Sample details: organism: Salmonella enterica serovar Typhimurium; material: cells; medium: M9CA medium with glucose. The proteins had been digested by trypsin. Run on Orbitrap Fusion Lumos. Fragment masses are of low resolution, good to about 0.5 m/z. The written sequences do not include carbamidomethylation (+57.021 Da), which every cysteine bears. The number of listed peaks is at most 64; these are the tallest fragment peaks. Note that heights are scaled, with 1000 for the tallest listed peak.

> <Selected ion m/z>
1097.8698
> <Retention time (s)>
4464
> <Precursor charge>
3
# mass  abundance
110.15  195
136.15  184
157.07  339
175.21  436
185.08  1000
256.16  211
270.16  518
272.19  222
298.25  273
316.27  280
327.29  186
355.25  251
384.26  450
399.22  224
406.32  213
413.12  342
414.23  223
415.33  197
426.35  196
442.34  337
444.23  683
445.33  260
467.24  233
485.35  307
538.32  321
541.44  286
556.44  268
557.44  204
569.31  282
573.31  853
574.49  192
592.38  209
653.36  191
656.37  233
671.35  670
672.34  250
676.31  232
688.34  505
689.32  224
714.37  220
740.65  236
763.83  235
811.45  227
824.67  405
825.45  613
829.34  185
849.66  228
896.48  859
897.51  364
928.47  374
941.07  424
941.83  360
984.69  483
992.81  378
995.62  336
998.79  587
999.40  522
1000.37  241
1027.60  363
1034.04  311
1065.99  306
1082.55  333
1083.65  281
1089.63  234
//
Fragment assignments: 175.21 y1, 444.23 y4, 573.31 y5, 688.34 y6, 825.45 y7, 896.48 y8, 995.62 y9, 1082.55 y10, 592.38 y11++, 714.37 y13++, 763.83 y14++, 941.07 y18++, 984.69 y19++, 1034.04 y20++, 998.79 y30+++, 185.08 b2, 298.25 b3, 426.35 y4-H2O, 270.16 a3, 653.36 a7, 157.07 a2 or y1-H2O, 110.15 imm(H), 445.33 y4 M+1, 574.49 y5 M+1, 689.32 y6 M+1, 897.51 y8 M+1
Possible sequences:
#1 IALPGDNTADSAVVSPSAVVDETSVAHDEPTAR: 99%
Molecular formula: C138H223N39O54; Theoretical neutral mass: 3290.5903 Da; Share of listed intensity explained: 50%; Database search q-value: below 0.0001; Neutral mass: 3290.588 Da